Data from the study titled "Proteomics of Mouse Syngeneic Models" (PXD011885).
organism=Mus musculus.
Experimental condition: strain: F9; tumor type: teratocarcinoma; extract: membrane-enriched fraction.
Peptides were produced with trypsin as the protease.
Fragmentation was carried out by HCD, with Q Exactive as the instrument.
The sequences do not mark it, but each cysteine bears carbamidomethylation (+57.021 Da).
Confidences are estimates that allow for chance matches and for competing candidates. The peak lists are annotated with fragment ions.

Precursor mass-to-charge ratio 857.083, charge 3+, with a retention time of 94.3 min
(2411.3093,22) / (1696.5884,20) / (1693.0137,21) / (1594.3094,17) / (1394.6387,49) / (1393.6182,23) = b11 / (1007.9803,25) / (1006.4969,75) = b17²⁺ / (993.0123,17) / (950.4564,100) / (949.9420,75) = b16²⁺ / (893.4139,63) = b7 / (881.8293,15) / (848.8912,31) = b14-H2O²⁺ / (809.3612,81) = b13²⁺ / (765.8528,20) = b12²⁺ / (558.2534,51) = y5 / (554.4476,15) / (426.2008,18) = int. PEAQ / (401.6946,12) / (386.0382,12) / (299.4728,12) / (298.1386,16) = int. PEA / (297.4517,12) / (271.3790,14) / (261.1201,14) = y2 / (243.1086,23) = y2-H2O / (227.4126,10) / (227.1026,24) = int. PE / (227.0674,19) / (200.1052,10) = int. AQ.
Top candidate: PAYFREEEEEIHSPALLPEAQN
Conf.: highly likely, 90%
Chemical formula: C114H169N29O39
Monoisotopic mass: 2568.2132 Da
Intensity explained: 57%
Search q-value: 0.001
Neutral mass: 2568.227 Da
Order not shown by the fragments: P1-E7, E8-I11, P14-L16, P18-A20, Q21-N22